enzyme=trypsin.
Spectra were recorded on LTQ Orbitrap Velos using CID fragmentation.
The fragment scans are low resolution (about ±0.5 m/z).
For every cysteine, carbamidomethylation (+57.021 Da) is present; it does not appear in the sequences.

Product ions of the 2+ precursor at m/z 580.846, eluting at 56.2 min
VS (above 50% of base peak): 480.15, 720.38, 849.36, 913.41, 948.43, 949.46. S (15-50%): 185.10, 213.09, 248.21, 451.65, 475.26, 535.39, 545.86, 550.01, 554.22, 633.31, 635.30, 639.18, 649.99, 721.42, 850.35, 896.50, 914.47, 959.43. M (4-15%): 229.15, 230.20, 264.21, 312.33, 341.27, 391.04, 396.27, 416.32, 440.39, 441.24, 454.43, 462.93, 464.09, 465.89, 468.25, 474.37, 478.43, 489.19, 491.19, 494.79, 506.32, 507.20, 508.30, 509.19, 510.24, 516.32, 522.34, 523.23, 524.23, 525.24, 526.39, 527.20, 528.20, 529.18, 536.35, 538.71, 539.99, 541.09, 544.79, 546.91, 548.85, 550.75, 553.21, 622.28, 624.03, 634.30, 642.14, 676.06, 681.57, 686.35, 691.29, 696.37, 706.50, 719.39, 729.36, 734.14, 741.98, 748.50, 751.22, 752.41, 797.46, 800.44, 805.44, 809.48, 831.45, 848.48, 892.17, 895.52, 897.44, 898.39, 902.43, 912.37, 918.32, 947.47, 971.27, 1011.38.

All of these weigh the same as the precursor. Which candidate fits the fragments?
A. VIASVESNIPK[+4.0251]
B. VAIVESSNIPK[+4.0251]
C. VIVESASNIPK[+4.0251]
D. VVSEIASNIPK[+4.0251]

C, which is VIVESASNIPK[+4.0251]. Compare the matched b and y ions: 9 for A, 5 for B, 14 for C and 7 for D.

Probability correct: 0.99
Fragment ions:
m/z 948.43: y9+
m/z 913.41: b9+
m/z 949.46: y9+ iso1
m/z 720.38: y7+
m/z 849.36: y8+
m/z 914.47: b9+ iso1
m/z 248.21: y2+
m/z 633.31: y6+
m/z 721.42: y7+ iso1
m/z 213.09: b2+
m/z 185.10: a2+
m/z 475.26: y4+
m/z 850.35: y8+ iso1
m/z 634.30: y6+ iso1
m/z 895.52: b9-H2O+
m/z 441.24: b4+
m/z 686.35: b7+
m/z 800.44: b8+
m/z 510.24: b5-H2O+
m/z 831.45: y8-H2O+